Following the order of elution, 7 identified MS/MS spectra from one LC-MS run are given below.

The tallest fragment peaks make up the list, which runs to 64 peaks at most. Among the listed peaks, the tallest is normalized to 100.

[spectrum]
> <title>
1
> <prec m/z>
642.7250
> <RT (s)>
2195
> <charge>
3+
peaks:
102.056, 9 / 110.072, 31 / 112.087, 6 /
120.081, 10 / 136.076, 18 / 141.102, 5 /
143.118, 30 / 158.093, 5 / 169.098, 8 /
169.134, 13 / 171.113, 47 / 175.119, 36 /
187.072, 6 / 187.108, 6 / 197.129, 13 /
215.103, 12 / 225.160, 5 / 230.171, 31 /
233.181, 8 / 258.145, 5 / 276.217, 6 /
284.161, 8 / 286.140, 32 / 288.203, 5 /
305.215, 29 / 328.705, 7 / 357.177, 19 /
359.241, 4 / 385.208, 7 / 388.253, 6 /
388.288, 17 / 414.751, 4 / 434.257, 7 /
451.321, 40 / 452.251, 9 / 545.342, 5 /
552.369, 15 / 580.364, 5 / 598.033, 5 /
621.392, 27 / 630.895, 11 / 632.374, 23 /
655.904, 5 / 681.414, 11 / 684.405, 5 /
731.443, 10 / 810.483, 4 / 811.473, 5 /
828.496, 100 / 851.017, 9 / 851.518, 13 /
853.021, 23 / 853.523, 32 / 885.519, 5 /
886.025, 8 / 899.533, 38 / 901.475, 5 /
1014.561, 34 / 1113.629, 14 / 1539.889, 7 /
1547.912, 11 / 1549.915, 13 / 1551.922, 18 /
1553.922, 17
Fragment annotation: 451.321: y1 +K[TMTpro]; 552.369: y2 +T; 681.414: y3 +E; 630.895: y5²⁺ +K[TMTpro]F; 452.251: b1 +[TMTpro]-M[Oxidation]; 621.392: p-CH4SO³⁺; 102.056: imm(E); 120.081: imm(F); 305.215: intact tag
Peptide call: [TMTpro]-M[Oxidation]LTK[TMTpro]FETK[TMTpro], probability 90%

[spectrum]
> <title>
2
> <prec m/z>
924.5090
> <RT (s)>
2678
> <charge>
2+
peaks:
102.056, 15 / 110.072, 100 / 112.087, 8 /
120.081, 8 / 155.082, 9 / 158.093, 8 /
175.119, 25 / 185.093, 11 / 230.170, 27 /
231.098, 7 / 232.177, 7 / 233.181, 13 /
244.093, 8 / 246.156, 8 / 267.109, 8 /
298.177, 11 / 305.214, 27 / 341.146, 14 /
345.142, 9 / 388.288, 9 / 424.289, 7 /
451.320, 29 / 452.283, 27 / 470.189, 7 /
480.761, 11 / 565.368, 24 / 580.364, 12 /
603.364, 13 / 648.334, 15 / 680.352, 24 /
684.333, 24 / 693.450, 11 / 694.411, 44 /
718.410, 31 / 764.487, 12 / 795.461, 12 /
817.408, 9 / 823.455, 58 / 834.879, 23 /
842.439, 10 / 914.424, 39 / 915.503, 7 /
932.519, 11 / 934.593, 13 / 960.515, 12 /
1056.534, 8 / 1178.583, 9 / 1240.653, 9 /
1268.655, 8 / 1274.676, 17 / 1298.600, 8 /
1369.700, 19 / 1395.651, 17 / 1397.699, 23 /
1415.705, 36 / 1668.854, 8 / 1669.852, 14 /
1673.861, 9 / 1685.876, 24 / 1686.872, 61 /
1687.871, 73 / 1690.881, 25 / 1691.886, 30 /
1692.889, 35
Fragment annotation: 451.320: y1 +K[TMTpro]; 580.364: y2 +E; 693.450: y3 +L; 764.487: y4 +A; 934.593: y6 +GL; 603.364: y8²⁺ +RD; 718.410: y10²⁺ +TE; 185.093: b2 +[Acetyl]-AA; 298.177: b3 +I; 914.424: b8; 1268.655: b12; 1397.699: b13 +E; 823.455: y12-H2O²⁺; 1240.653: a12; 1369.700: a13; 915.503: p-H2O²⁺; 102.056: imm(E); 112.087: imm(R-NH3); 305.214: intact tag
Peptide call: [Acetyl]-AAIDTERDGLALEK[TMTpro], probability 99%

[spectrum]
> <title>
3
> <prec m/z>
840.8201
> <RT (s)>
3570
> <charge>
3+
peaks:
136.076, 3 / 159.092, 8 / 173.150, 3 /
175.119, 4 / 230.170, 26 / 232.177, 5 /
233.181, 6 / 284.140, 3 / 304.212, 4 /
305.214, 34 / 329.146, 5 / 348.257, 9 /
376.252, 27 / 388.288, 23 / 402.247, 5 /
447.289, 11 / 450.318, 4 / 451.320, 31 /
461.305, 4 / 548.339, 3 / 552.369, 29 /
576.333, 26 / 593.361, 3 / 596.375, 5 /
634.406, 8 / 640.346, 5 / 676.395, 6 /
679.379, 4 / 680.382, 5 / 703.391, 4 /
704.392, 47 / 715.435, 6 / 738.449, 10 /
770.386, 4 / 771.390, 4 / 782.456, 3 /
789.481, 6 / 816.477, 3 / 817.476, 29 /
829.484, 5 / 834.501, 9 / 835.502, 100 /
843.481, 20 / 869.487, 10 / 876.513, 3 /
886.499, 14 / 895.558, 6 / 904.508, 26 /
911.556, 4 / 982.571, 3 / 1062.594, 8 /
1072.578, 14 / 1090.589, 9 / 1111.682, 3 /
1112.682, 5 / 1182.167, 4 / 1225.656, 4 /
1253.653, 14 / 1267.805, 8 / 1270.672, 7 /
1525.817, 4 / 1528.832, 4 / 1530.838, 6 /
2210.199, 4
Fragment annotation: 451.320: y1 +K[TMTpro]; 552.369: y2 +T; 738.449: y3 +W; 835.502: y4 +P; 1267.805: y5 +K[TMTpro]; 634.406: y5²⁺; 376.252: b1 +[TMTpro]-A; 447.289: b2 +A; 576.333: b3 +E; 704.392: b4 +Q; 817.476: b5 +I; 904.508: b6 +S; 1090.589: b7 +W; 1253.653: b8 +Y; 843.481: b9²⁺ +K[TMTpro]; 886.499: b6-H2O; 1072.578: b7-H2O; 348.257: a1; 548.339: a3; 676.395: a4; 789.481: a5; 876.513: a6; 1062.594: a7; 1225.656: a8; 284.140: PW internal; 329.146: AEQ internal; 596.375: YK[TMTpro] internal; 782.456: WYK[TMTpro] internal; 869.487: SWYK[TMTpro] internal; 136.076: imm(Y); 159.092: imm(W); 305.214: intact tag
Peptide call: [TMTpro]-AAEQISWYK[TMTpro]PWTK[TMTpro], probability 99%

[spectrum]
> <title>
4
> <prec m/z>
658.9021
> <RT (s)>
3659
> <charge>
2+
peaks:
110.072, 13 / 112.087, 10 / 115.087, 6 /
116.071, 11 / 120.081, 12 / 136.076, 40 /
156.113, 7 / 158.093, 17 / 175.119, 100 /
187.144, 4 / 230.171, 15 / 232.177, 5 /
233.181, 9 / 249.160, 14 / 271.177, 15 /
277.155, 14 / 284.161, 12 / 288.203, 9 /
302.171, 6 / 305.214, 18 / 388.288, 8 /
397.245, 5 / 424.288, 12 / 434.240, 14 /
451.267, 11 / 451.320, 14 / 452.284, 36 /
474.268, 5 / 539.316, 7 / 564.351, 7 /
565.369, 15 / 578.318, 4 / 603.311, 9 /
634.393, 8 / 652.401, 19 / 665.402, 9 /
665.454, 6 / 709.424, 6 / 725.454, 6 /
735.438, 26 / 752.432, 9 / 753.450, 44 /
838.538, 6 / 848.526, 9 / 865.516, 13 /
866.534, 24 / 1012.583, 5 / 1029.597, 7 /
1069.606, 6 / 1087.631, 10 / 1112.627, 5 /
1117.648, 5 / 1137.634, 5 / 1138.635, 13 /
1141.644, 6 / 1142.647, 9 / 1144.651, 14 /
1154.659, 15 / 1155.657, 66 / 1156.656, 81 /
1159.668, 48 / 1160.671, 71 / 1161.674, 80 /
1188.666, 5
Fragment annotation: 175.119: y1 +R; 288.203: y2 +L; 451.267: y3 +Y; 564.351: y4 +I; 665.402: y5 +T; 752.432: y6 +S; 865.516: y7 +I; 452.284: b1 +[TMTpro]-F; 565.369: b2 +I; 652.401: b3 +S; 753.450: b4 +T; 866.534: b5 +I; 1029.597: b6 +Y; 158.093: y1-NH3; 271.177: y2-NH3; 434.240: y3-NH3; 634.393: b3-H2O; 735.438: b4-H2O; 848.526: b5-H2O; 424.288: a1; 725.454: a4; 838.538: a5; 249.160: IY-CO internal; 277.155: IY internal; 284.161: IST-H2O internal; 302.171: IST internal; 112.087: imm(R-NH3); 120.081: imm(F); 136.076: imm(Y); 305.214: intact tag
Peptide call: [TMTpro]-FISTIYLR, probability 99%

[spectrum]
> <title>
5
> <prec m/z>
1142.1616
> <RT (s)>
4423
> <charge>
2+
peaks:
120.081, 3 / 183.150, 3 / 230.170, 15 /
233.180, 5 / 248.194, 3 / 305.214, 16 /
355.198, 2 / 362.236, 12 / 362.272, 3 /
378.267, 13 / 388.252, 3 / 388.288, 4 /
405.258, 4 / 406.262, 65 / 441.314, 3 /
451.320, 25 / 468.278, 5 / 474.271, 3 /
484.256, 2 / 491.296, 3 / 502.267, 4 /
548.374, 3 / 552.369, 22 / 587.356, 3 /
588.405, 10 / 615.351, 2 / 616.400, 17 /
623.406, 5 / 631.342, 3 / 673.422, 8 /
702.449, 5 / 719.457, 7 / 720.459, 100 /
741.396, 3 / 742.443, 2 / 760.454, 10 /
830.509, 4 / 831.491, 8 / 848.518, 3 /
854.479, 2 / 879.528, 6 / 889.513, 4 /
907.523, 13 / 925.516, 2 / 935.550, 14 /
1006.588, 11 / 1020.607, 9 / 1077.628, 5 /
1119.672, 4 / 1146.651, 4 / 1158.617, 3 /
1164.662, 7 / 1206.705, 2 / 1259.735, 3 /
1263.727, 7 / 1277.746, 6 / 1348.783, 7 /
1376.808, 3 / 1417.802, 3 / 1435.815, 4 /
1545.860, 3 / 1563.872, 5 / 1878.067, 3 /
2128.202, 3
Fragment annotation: 451.320: y1 +K[TMTpro]; 552.369: y2 +T; 623.406: y3 +A; 720.459: y4 +P; 848.518: y5 +Q; 935.550: y6 +S; 1006.588: y7 +A; 1119.672: y8 +L; 1206.705: y9 +S; 1263.727: y10 +G; 1376.808: y11 +L; 1878.067: y16; 406.262: b1 +[TMTpro]-T; 616.400: b3 +PI; 673.422: b4 +G; 760.454: b5 +S; 907.523: b6 +F; 1020.607: b7 +L; 1077.628: b8 +G; 1164.662: b9 +S; 1277.746: b10 +L; 1348.783: b11 +A; 1435.815: b12 +S; 1563.872: b13 +Q; 702.449: y4-H2O; 830.509: y5-H2O; 831.491: y5-NH3; 742.443: b5-H2O; 889.513: b6-H2O; 1146.651: b9-H2O; 1259.735: b10-H2O; 1417.802: b12-H2O; 1545.860: b13-H2O; 378.267: a1; 588.405: a3; 879.528: a6; 355.198: PIGS internal; 502.267: PIGSF internal; 615.351: PIGSFL internal; 120.081: imm(F); 305.214: intact tag
Peptide call: [TMTpro]-TPIGSFLGSLASQPATK[TMTpro], probability 90%

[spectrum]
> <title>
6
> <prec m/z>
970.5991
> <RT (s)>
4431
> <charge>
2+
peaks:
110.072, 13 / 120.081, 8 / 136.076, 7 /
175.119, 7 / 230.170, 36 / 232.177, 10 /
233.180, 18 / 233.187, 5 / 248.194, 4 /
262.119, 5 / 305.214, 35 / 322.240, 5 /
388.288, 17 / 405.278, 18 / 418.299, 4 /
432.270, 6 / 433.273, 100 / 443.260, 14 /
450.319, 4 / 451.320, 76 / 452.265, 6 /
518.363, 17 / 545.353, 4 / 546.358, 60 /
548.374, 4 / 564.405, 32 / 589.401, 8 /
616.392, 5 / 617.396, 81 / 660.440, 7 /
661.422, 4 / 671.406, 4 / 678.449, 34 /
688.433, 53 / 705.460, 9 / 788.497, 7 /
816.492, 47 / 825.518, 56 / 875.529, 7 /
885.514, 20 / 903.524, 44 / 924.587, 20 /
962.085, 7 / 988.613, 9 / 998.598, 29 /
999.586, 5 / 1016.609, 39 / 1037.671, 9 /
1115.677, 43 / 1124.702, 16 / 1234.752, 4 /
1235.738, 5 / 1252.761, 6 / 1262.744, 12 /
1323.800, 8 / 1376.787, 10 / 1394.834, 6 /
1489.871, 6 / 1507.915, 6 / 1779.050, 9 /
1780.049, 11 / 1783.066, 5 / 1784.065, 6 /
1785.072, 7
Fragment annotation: 451.320: y1 +K[TMTpro]; 564.405: y2 +L; 678.449: y3 +N; 825.518: y4 +F; 924.587: y5 +V; 1037.671: y6 +L; 1124.702: y7 +S; 1252.761: y8 +Q; 1323.800: y9 +A; 1394.834: y10 +A; 1507.915: y11 +L; 433.273: b1 +[TMTpro]-Q; 546.358: b2 +L; 617.396: b3 +A; 688.433: b4 +A; 816.492: b5 +Q; 903.524: b6 +S; 1016.609: b7 +L; 1115.677: b8 +V; 1262.744: b9 +F; 1376.787: b10 +N; 1489.871: b11 +L; 660.440: y3-H2O; 661.422: y3-NH3; 1234.752: y8-H2O; 1235.738: y8-NH3; 671.406: b4-NH3; 885.514: b6-H2O; 998.598: b7-H2O; 999.586: b7-NH3; 405.278: a1; 518.363: a2; 589.401: a3; 788.497: a5; 875.529: a6; 988.613: a7; 962.085: p-NH3²⁺; 262.119: FN internal; 120.081: imm(F); 305.214: intact tag
Peptide call: [TMTpro]-QLAAQSLVFNLK[TMTpro], probability 99%

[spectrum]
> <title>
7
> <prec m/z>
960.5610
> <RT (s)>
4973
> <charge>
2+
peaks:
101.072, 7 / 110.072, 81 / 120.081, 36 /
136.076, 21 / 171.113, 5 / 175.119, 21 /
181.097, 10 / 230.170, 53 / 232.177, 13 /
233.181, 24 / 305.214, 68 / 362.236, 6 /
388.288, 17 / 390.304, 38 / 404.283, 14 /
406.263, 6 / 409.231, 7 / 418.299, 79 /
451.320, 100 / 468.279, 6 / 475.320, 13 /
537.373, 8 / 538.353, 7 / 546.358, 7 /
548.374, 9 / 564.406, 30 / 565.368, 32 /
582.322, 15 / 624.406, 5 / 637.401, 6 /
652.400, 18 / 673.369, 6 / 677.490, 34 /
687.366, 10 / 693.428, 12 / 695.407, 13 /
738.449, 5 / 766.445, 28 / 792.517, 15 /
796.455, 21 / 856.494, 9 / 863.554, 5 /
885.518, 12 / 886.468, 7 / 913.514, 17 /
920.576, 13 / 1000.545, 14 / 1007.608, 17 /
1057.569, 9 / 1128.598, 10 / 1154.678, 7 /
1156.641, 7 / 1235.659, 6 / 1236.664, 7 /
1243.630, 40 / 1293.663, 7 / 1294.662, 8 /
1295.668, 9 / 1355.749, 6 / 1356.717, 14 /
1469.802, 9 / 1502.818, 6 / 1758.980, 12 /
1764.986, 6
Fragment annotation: 451.320: y1 +K[TMTpro]; 564.406: y2 +L; 677.490: y3 +L; 792.517: y4 +D; 863.554: y5 +A; 920.576: y6 +G; 1007.608: y7 +S; 1154.678: y8 +F; 1355.749: y10 +SN; 1502.818: y11 +F; 418.299: b1 +[TMTpro]-L; 565.368: b2 +F; 652.400: b3 +S; 766.445: b4 +N; 913.514: b5 +F; 1000.545: b6 +S; 1057.569: b7 +G; 1128.598: b8 +A; 1243.630: b9 +D; 1356.717: b10 +L; 1469.802: b11 +L; 390.304: a1; 537.373: a2; 624.406: a3; 738.449: a4; 885.518: a5; 120.081: imm(F); 305.214: intact tag
Peptide call: [TMTpro]-LFSNFSGADLLK[TMTpro], probability 99%

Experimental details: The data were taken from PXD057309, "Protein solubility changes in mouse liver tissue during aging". Species of origin: Mus musculus. Recorded for this sample: run type: fraction series; material: liver; fraction: 15. The enzyme used for digestion was trypsin. For these measurements the instrument was Orbitrap Exploris 480 and fragmentation was done by HCD.